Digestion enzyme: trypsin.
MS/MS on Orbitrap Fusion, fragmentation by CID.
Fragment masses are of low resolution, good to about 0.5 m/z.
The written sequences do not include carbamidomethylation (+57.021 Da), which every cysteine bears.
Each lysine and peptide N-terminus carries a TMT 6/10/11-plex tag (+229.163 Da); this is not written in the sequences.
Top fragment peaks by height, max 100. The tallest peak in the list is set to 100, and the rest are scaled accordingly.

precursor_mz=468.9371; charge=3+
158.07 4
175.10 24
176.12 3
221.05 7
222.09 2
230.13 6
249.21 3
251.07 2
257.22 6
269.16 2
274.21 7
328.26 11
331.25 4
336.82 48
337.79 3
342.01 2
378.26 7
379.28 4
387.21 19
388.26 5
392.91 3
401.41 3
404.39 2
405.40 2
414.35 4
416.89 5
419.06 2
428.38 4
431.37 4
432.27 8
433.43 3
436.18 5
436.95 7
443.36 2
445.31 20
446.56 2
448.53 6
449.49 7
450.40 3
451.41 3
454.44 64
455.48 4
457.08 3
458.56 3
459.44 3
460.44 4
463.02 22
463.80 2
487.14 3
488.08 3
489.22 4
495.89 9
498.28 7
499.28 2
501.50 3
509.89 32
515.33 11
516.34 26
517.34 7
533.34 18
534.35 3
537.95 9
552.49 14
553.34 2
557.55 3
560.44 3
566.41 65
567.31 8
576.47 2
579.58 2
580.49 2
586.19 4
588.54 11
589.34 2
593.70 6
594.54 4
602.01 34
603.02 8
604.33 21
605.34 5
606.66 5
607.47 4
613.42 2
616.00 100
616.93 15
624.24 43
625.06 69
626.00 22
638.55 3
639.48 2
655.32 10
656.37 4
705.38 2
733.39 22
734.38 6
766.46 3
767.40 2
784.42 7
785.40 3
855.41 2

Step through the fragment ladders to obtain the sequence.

For the precursor at m/z 468.9371 in charge state 3+, the neutral mass is 1403.789 Da.

Reading from the C-terminal end, the y series starts at water plus a proton (19.018):
y1 175.10: +156.08 = R
y2 274.21: +99.11 = V
y3 387.21: +113.00 = L/I
y4 516.34: +129.13 = E
Going from the last y ion to the whole peptide (MH+): 888.46 = a gap, not read here

We read the b series from the N-terminus, starting from a proton (1.007):
b1 331.25: +330.24 = T with the terminal +229.16
b2 432.27: +101.02 = T
b3 533.34: +101.07 = T
b4 604.33: +70.99 = A
b5 733.39: +129.06 = E

Given the precursor mass, the b ion at 733.39 and the y ion at 516.34 break bonds that are 156.07 apart: R

The peptide matched here is TTTAEREIVR; its mass is calculated as 1403.794 Da. Note that the steps do not separate L from I.

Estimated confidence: almost certain, 99%
Ions assigned:
  616.00 b9 2+
  566.41 b8 2+
  336.82 y5 2+
  509.89 b7 2+
  516.34 y4
  175.10 y1
  733.39 b5
  463.02 prec-H2O 3+
  604.33 b4
  445.31 b6 2+
  387.21 y3
  533.34 b3
  515.33 b3-H2O
  537.95 y9 2+
  432.27 b2
  498.28 y4-H2O
  517.34 y4 isotope
  274.21 y2
  734.38 b5 isotope
  388.26 y3 isotope
  605.34 b4 isotope
  331.25 b1
  534.35 b3 isotope
  433.43 b2 isotope